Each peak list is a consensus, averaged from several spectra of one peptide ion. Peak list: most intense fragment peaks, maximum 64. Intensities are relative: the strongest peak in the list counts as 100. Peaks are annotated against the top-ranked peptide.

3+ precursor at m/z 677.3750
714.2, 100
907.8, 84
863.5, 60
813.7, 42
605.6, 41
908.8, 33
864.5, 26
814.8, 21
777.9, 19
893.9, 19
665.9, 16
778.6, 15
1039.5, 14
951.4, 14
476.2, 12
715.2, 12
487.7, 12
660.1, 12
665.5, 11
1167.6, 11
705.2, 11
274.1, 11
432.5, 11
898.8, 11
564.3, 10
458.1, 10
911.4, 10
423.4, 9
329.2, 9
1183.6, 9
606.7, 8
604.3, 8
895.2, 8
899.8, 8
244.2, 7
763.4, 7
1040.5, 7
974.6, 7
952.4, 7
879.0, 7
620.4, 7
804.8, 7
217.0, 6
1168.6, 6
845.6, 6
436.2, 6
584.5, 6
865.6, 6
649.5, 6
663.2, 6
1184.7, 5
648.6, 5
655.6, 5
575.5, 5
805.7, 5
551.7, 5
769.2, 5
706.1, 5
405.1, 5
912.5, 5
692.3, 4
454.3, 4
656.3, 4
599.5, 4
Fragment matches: 244.2 y2, 454.3 y4, 863.5 y8, 432.5 y8 2+, 665.5 y12 2+, 714.2 y13 2+, 777.9 y14 2+, 813.7 y15 2+, 879.0 y16 2+, 907.8 y17 2+, 605.6 y17 3+, 217.0 b2, 274.1 b3, 405.1 b4, 476.2 b5, 604.3 b6, 911.4 b9, 1039.5 b10, 1167.6 b11, 584.5 b11 2+, 893.9 b17 2+, 436.2 y4-H2O, 564.3 y5-H2O, 845.6 y8-H2O, 974.6 y9-NH3, 458.1 b5-H2O, 864.5 y8 13C, 912.5 b9 13C, 1040.5 b10 13C, 1168.6 b11 13C
Candidate peptides:
* SEGMAKPPLQQPSPKPIPK 0.99
Modifications: none; Intensity explained: 65%; From protein: Protein piccolo (Pclo, Q9JKS6); Stretches of unproven order: S1-E2, P8-L9, P12-K15, P16-I17, P18-K19

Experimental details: The analysed material came from Rattus norvegicus. Method used for fragmentation: CID. Low-resolution MS/MS; allow 0.5 m/z on fragment masses.